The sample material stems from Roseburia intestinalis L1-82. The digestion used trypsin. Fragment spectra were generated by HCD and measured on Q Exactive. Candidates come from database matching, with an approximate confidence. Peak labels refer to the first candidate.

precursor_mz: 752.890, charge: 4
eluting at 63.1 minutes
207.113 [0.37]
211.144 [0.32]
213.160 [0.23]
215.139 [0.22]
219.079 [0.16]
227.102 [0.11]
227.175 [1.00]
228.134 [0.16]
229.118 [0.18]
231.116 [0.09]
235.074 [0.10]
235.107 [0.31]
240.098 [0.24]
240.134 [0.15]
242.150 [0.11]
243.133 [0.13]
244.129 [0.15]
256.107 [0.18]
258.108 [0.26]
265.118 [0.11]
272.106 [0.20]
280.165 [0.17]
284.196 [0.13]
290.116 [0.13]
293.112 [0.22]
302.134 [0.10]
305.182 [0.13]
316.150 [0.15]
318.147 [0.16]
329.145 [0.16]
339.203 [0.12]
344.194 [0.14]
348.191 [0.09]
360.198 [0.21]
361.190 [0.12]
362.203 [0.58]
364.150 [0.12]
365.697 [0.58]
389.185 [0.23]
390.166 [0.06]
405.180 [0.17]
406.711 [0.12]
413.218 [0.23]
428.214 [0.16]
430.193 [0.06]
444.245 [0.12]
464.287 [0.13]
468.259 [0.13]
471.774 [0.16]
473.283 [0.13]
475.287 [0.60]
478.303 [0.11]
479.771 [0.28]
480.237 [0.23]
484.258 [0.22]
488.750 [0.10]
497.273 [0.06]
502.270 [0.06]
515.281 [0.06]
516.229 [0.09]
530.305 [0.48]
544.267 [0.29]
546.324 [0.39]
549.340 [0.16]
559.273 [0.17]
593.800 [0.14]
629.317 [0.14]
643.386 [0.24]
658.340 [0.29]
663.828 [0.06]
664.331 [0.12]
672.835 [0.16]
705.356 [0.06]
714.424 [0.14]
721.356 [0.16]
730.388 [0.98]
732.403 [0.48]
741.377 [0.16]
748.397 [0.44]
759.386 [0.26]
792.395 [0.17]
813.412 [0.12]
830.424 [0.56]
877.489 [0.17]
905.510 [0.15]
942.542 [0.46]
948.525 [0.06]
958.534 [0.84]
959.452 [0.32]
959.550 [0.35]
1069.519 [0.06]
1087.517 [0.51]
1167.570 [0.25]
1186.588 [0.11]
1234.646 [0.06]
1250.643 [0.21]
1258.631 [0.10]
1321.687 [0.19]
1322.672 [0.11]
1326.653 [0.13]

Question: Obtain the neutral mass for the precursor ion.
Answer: The m/z less the proton mass (1.00728), all multiplied by 4, is 3007.531 Da.

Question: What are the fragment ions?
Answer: 305.182 (y3 +TGK), 362.203 (y4 +G), 475.287 (y5 +I), 546.324 (y6 +A), 732.403 (y7 +W), 942.542 (y9 +PI), 471.774 (y9²⁺), 1234.646 (y11 +YE), 316.150 (b3 +SDL), 444.245 (b4 +K), 559.273 (b5 +D), 658.340 (b6 +V), 759.386 (b7 +T), 830.424 (b8 +A), 480.237 (b9²⁺ +E), 1087.517 (b10 +Q), 544.267 (b10²⁺), 1186.588 (b11 +V), 593.800 (b11²⁺), 629.317 (b12²⁺ +A), 672.835 (b13²⁺ +S), 344.194 (y4-H2O), 741.377 (b7-H2O), 406.711 (b8-H2O²⁺), 1069.519 (b10-H2O), 1326.653 (b13-H2O), 663.828 (b13-H2O²⁺), 1258.631 (b23-H2O²⁺), 242.150 (int(AIG)), 284.196 (int(VIA)), 302.134 (int(TAE)), 329.145 (int(AEQ)), 348.191 (int(IAY)), 360.198 (int(M[+15.9949]VI)), 364.150 (int(AYE)), 390.166 (int(YEP)), 405.180 (int(VASM[+15.9949])), 428.214 (int(AEQV)), 430.193 (int(TAEQ)), 468.259 (int(PIWA))

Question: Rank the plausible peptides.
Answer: SDLKDVTAEQVASM[+15.9949]VIAYEPIWAIGTGK (0.98)

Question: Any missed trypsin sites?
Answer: 1 skipped, after K4.

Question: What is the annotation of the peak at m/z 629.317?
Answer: m/z 629.317 is b12²⁺: the first 12 residues (SDLKDVTAEQVA), charge 2+.

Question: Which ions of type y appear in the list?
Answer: y3, y4, y5, y6, y7, y9 and y11.

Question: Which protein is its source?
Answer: Triosephosphate isomerase (tpiA, C7GDN1), residues 149 to 176.